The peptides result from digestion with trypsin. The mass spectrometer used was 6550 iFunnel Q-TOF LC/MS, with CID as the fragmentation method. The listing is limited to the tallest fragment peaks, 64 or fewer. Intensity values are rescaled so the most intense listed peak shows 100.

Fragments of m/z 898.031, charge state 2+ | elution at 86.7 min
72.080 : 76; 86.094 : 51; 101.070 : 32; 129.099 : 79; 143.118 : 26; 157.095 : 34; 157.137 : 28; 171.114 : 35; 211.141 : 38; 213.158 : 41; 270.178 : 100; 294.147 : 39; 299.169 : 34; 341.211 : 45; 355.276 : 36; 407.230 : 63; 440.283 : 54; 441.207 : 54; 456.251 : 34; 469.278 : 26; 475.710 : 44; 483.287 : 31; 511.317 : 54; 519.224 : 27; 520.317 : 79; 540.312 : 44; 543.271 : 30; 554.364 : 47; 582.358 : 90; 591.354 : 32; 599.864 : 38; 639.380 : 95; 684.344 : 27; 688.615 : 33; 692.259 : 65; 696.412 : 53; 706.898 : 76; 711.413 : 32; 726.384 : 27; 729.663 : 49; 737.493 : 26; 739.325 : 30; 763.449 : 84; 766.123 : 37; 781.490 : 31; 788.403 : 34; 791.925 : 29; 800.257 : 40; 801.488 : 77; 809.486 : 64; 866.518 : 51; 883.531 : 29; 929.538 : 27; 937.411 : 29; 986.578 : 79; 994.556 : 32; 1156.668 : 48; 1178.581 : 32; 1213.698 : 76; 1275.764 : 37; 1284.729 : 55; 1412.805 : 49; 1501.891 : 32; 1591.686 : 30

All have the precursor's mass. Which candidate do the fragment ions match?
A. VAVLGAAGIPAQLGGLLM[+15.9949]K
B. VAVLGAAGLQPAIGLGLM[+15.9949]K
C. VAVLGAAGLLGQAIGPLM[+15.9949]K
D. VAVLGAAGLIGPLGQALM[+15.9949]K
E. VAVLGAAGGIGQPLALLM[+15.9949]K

Option E.

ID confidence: 99%
Peak labels: 294.147: y_2; 407.230: y_3; 520.317: y_4; 591.354: y_5; 801.488: y_7; 929.538: y_8; 986.578: y_9; 1156.668: y_11; 1213.698: y_12; 1284.729: y_13; 1412.805: y_15; 706.898: y_15 2+; 763.449: y_16 2+; 171.114: b_2; 270.178: b_3; 440.283: b_5; 511.317: b_6; 582.358: b_7; 639.380: b_8; 696.412: b_9; 809.486: b_10; 866.518: b_11; 994.556: b_12; 1275.764: b_15; 1501.891: b_17; 737.493: y_7-CH4SO; 143.118: a_2; 554.364: a_7; 781.490: a_10; 213.158: VL internal; 299.169: IGQ internal; 72.080: imm(V); 86.094: imm(L/I); 101.070: imm(Q)